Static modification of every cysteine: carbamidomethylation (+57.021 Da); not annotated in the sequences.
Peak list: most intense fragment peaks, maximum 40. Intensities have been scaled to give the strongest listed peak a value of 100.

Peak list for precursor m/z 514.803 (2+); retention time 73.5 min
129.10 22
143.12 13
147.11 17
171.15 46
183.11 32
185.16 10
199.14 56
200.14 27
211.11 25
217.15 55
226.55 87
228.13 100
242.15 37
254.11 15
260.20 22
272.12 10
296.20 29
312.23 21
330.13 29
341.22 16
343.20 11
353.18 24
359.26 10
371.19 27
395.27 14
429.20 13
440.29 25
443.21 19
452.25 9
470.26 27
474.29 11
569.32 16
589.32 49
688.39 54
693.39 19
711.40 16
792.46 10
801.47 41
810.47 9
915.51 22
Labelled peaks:
mz,ion
147.11,y1
260.20,y2
359.26,y3
474.29,y4
589.32,y5
688.39,y6
801.47,y7
915.51,y8
228.13,b2
341.22,b3
440.29,b4
129.10,y1-H2O
211.11,b2-NH3
200.14,a2
330.13,int VDD
429.20,int VDDV
Proposed sequence: LNIVDDVLK - 99%
Modifications: none
Formula: C46H81N11O15
Calculated monoisotopic mass: 1027.5914 Da
Cleavages seen: 8 of 8
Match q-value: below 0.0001
Protein: HAD-superfamily hydrolase, subfamily IIB (Ferpe_1868, H9UEH4)
Location: 136-144
Neutral mass: 1027.591 Da

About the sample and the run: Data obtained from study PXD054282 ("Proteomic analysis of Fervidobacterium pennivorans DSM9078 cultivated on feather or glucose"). Taxonomy: Fervidobacterium pennivorans DSM 9078. Conditions of this sample: strain: DSM 9078; genome: CP003260. The proteins underwent trypsin digestion. Data were collected on Orbitrap Exploris 480.